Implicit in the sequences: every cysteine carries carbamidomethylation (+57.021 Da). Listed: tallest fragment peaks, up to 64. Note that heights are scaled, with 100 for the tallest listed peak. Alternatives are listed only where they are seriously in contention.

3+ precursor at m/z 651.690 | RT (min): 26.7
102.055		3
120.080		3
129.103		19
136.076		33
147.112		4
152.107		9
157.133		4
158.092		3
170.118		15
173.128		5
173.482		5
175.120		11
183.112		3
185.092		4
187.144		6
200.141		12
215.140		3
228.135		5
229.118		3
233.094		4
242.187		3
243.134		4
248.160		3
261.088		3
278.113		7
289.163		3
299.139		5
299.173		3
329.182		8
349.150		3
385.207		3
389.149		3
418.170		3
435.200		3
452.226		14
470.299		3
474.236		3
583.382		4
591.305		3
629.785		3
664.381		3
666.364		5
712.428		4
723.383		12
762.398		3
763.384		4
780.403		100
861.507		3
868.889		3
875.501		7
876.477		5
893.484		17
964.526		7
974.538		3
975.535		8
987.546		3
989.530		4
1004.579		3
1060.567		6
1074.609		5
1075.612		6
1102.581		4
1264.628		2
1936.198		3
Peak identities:
E immonium: 102.055
Y immonium: 136.076
y1-NH3: 158.092
y1: 175.120
int(LE-CO): 215.140
int(LGG): 228.135
int(EV): 229.118
b2: 242.187
int(LE): 243.134
int(YN): 278.113
y2: 289.163
int(NAL): 299.173
int(GGK[hydroxyisobutyryl]): 329.182
int(YNA): 349.150
y3-NH3: 435.200
y3: 452.226
b4: 470.299
b5: 583.382
y4: 666.364
b6: 712.428
y5: 723.383
y6-NH3: 763.384
y6: 780.403
y7: 893.484
y8: 964.526
b8: 989.530
b9: 1060.567
What it could be:
  LKEVLEYNALGGK[hydroxyisobutyryl]YNR (highly likely)
Share of listed intensity explained: 60% | Observed mass: 1952.048 Da

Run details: Sample species: Mus musculus. Digested with trypsin. Acquisition: HCD on Q Exactive Plus.